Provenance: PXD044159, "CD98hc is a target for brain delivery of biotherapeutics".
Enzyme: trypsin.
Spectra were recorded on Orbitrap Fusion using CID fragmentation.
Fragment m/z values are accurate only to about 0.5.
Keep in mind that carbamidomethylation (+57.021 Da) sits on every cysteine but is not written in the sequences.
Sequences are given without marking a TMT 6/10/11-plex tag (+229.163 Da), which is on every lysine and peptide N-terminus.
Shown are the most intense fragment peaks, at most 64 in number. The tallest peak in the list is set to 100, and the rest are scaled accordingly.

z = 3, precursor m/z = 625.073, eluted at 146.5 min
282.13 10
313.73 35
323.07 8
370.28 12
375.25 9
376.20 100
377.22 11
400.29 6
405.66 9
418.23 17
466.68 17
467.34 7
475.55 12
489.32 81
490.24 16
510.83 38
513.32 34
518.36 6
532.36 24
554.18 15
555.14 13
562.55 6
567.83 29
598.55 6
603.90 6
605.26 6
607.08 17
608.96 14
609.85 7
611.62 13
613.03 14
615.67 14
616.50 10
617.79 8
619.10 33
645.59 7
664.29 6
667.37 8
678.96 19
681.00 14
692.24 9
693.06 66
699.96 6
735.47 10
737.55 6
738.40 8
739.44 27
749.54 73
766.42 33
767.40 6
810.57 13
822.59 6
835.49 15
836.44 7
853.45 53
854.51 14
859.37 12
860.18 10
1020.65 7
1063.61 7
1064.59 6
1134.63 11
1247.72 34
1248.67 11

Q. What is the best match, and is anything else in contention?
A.
1) GILPGVSPLALHIK: 99%

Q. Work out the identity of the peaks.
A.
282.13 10 unknown
313.73 35 y3++
323.07 8 unknown
370.28 12 y4++ or y8+++
375.25 9 unknown
376.20 100 y1+
377.22 11 y1+ iso1
400.29 6 b2+
405.66 9 y5++
418.23 17 b7-H2O++
466.68 17 b8-H2O++
467.34 7 unknown
475.55 12 unknown
489.32 81 y2+
490.24 16 y2+ iso1
510.83 38 y7++
513.32 34 b3+
518.36 6 unknown
532.36 24 b9++
554.18 15 y8++
555.14 13 unknown
562.55 6 unknown
567.83 29 b10++
598.55 6 unknown
603.90 6 y9++
605.26 6 unknown
607.08 17 unknown
608.96 14 unknown
609.85 7 unknown
611.62 13 unknown
613.03 14 unknown
615.67 14 unknown
616.50 10 unknown
617.79 8 unknown
619.10 33 prec-H2O+++
645.59 7 unknown
664.29 6 unknown
667.37 8 b5+
678.96 19 unknown
681.00 14 y11++
692.24 9 unknown
693.06 66 b12++
699.96 6 unknown
735.47 10 unknown
737.55 6 y12++
738.40 8 a6+
739.44 27 y4+
749.54 73 b13++
766.42 33 b6+
767.40 6 b6+ iso1
810.57 13 y5+
822.59 6 unknown
835.49 15 b7-H2O+
836.44 7 b7-H2O+ iso1
853.45 53 b7+
854.51 14 b7+ iso1
859.37 12 unknown
860.18 10 unknown
1020.65 7 y7+
1063.61 7 b9+
1064.59 6 unknown
1134.63 11 b10+
1247.72 34 b11+
1248.67 11 b11+ iso1

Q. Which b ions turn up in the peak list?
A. b2, b3, b5, b6, b7, b9, b10, b11, b12 and b13.